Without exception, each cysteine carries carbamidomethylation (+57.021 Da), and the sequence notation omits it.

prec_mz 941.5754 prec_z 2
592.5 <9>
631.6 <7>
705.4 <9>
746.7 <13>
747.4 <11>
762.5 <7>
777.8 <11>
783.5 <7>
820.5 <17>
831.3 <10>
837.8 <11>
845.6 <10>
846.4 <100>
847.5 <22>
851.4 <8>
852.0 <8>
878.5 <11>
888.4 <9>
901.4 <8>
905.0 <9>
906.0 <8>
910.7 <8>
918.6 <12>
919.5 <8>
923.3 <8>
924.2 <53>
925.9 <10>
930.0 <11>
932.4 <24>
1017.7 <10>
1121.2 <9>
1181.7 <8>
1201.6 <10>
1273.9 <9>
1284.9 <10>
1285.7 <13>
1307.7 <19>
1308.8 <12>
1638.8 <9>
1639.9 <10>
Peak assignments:
746.7: y6
918.6: y8
1201.6: y11
777.8: y15²⁺
851.4: b10
631.6: y5-H2O
901.4: y8-NH3
1017.7: b12-H2O
592.5: b7-H2O or y11-H2O²⁺
932.4: prec-H2O²⁺
919.5: y8 13C
Possible peptides:
  AASVPALAGLIATPLILYK, good, 90%
Mods: none
Formula: C90H152N20O23
Error: +1.2 ppm
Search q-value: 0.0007
Neutral mass: 1881.136 Da
Order not shown by the fragments: A1-V4, P5-A8, G9-L10, A12-T13, P14-K19

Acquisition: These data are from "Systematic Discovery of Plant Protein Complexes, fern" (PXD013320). This sample is of Ceratopteris richardii origin. Sample details: run type: fraction series; material: frond extract; extract: native extract, size exclusion chromatography. Digest: trypsin. Analysis was carried out on Orbitrap Fusion. Low-resolution MS/MS; allow 0.5 m/z on fragment masses.